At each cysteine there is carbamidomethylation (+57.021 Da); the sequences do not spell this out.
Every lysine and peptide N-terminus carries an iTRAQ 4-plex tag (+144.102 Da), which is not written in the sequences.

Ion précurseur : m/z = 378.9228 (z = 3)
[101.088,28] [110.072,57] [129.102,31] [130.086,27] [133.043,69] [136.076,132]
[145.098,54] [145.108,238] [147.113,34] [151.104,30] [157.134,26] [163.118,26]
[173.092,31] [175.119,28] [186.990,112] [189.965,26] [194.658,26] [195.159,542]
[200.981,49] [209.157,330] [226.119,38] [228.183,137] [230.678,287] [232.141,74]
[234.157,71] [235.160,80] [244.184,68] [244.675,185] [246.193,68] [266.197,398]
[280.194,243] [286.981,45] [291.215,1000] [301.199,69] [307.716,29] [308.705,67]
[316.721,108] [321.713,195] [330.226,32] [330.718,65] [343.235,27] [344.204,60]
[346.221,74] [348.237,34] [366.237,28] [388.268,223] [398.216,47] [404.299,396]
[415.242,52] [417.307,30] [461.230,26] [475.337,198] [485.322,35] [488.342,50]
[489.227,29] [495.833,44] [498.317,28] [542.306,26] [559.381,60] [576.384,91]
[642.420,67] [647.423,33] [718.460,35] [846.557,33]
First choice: KAATALK (99%)
PTMs: only the fixed ones
Chemical formula: C43[13C]9H95N12[15N]3O12
Calculated monoisotopic mass: 1133.7498 Da
Bond coverage: 6 of 6
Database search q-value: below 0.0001
Source protein: Protein disulfide-isomerase A6 (Pdia6, Q922R8)
Location: 67-73
Order not shown by the fragments: none
Ions assigned:
[101.088,28][n/a] [110.072,57][n/a] [129.102,31][n/a] [130.086,27][n/a] [133.043,69][n/a] [136.076,132][n/a]
[145.098,54][internal-AT-28] [145.108,238][intact tag] [147.113,34][n/a] [151.104,30][n/a] [157.134,26][n/a] [163.118,26][n/a]
[173.092,31][internal-AT] [175.119,28][n/a] [186.990,112][n/a] [189.965,26][n/a] [194.658,26][n/a] [195.159,542][n/a]
[200.981,49][n/a] [209.157,330][b1^2+] [226.119,38][n/a] [228.183,137][n/a] [230.678,287][n/a] [232.141,74][n/a]
[234.157,71][n/a] [235.160,80][n/a] [244.184,68][n/a] [244.675,185][b2^2+] [246.193,68][n/a] [266.197,398][n/a]
[280.194,243][b3^2+] [286.981,45][n/a] [291.215,1000][y1] [301.199,69][n/a] [307.716,29][n/a] [308.705,67][n/a]
[316.721,108][n/a] [321.713,195][b4-18^2+] [330.226,32][n/a] [330.718,65][b4^2+] [343.235,27][n/a] [344.204,60][n/a]
[346.221,74][n/a] [348.237,34][n/a] [366.237,28][b5^2+] [388.268,223][n/a] [398.216,47][n/a] [404.299,396][y2]
[415.242,52][n/a] [417.307,30][b1] [461.230,26][n/a] [475.337,198][y3] [485.322,35][n/a] [488.342,50][b2]
[489.227,29][n/a] [495.833,44][n/a] [498.317,28][n/a] [542.306,26][n/a] [559.381,60][b3] [576.384,91][y4]
[642.420,67][b4-18] [647.423,33][y5] [718.460,35][y6] [846.557,33][n/a]

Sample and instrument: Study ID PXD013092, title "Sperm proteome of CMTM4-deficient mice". In terms of species, the sample is from Mus musculus. Sample details: material: sperm; itraq mix: Cmtm4 knockout and wild type. Protein cleavage by trypsin. Spectra from Q Exactive.